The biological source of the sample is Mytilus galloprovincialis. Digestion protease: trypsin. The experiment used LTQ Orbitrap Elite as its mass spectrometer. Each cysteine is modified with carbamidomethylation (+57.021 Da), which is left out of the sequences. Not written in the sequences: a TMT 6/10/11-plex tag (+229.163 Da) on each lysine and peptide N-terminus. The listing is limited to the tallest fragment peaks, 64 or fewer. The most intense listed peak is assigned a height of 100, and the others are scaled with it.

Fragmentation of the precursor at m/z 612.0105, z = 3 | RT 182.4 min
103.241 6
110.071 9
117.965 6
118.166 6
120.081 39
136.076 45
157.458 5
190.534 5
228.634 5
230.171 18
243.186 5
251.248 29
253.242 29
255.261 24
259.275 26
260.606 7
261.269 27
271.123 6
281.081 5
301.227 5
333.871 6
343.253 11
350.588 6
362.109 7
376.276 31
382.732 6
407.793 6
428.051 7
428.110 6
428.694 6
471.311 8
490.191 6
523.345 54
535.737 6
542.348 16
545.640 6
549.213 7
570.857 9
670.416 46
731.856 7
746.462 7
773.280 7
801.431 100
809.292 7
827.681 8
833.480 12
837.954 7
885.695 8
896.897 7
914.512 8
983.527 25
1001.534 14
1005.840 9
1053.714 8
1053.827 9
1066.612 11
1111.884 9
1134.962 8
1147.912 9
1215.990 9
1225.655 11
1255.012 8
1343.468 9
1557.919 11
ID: LQASGDLSYFFK (firm, 99%)
Modifications: only the fixed ones
Theoretical neutral mass: 1833.0078 Da
Mass error: +1.0 ppm
Explained intensity: 48%
Backbone bonds with an ion: 9 of 11
Taxon: Mytilus galloprovincialis
Precursor neutral mass: 1833.010 Da
Order taken from the database: S4-D6
Peak assignments: 376.276 [y_1] | 523.345 [y_2] | 670.416 [y_3] | 833.480 [y_4] | 343.253 [b_1] | 471.311 [b_2] | 542.348 [b_3] | 801.431 [b_6] | 914.512 [b_7] | 1001.534 [b_8] | 983.527 [b_8-H2O] | 120.081 [imm F] | 136.076 [imm Y] | 230.171 [cleaved tag]